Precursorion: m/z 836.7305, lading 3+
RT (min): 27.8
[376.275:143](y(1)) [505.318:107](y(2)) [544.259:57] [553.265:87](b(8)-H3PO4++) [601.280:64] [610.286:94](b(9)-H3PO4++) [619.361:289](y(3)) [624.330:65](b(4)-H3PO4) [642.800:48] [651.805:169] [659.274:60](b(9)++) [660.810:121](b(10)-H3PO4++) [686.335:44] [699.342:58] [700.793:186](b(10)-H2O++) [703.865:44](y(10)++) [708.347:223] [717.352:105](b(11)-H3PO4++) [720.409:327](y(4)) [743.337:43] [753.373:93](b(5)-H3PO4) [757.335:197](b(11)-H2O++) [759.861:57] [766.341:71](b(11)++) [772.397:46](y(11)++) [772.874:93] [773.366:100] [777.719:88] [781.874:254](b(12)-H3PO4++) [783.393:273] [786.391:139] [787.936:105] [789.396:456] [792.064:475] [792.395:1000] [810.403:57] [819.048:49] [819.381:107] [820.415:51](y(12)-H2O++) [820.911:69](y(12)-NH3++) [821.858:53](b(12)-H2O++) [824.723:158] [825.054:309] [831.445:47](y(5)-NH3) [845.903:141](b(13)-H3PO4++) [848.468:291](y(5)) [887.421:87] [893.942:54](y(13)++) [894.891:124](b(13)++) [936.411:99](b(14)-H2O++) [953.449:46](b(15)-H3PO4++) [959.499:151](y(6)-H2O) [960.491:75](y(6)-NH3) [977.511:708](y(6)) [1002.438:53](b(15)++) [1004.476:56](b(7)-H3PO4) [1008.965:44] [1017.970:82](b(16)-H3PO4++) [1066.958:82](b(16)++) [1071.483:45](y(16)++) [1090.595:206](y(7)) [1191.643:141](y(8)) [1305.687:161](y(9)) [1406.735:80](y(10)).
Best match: (+229.16)-HSTS(+79.97)ENHTNTIEQTNEK(+229.16)
Confidence: low, 55%
Other possibilities: (+229.16)-HS(+79.97)TSENHTNTIEQTNEK(+229.16) - very low, 35%; (+229.16)-HST(+79.97)SENHTNTIEQTNEK(+229.16) - very low, 10%
Species: Plasmodium falciparum

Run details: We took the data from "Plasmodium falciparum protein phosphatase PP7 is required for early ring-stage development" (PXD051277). Source species: Plasmodium falciparum 3D7. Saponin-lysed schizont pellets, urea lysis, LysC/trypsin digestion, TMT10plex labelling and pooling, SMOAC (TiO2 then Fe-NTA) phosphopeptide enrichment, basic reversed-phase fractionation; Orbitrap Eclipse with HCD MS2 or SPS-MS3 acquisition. Enzymatic digestion was performed using trypsin. These are CID spectra acquired on Orbitrap Eclipse.